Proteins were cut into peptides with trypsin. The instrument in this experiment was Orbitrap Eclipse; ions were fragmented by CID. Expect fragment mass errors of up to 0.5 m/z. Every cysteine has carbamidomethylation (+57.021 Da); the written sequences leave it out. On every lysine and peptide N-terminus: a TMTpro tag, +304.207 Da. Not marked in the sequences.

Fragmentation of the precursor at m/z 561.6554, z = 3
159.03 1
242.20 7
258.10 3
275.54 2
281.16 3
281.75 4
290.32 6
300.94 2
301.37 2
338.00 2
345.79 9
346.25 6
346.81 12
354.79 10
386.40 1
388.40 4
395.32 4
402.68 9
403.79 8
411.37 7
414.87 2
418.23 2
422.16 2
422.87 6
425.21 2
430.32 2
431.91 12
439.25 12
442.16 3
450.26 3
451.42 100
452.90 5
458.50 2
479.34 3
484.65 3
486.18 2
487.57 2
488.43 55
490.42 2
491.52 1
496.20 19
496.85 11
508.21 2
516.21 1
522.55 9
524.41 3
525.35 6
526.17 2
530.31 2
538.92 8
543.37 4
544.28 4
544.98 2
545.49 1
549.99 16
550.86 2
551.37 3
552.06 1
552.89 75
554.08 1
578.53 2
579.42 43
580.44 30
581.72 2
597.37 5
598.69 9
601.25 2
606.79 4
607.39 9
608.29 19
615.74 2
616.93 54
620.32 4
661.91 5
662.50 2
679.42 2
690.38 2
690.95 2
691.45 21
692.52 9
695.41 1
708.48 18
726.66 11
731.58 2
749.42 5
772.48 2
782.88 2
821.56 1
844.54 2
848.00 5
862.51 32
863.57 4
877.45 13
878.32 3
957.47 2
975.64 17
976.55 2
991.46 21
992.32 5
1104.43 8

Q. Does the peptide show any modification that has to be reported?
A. Negative.

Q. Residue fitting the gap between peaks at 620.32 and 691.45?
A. That is a gap of 71.13, so it matches alanine (A) (residue mass 71.04).

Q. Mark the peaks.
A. 451.42 = y1, 552.89 = b6²⁺, 616.93 = b7²⁺, 579.42 = y2, 991.46 = b5, 691.45 = b3, 496.20 = b5²⁺, 975.64 = y5-NH3, 877.45 = b4, 439.25 = b4²⁺, 346.81 = y3²⁺, 496.85 = y5²⁺, 692.52 = y3, 992.32 = b5 M+1, 620.32 = b2, 878.32 = b4 M+1, 976.55 = y5-NH3 M+1

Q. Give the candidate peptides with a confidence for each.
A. WEAWNLQK
Est. probability: 99%
Next best: none

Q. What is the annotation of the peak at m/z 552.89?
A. The peak at m/z 552.89 comes from b6²⁺, that is, the first 6 residues (WEAWNL), charge 2+.

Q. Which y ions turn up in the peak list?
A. y1, y2, y3 and y5.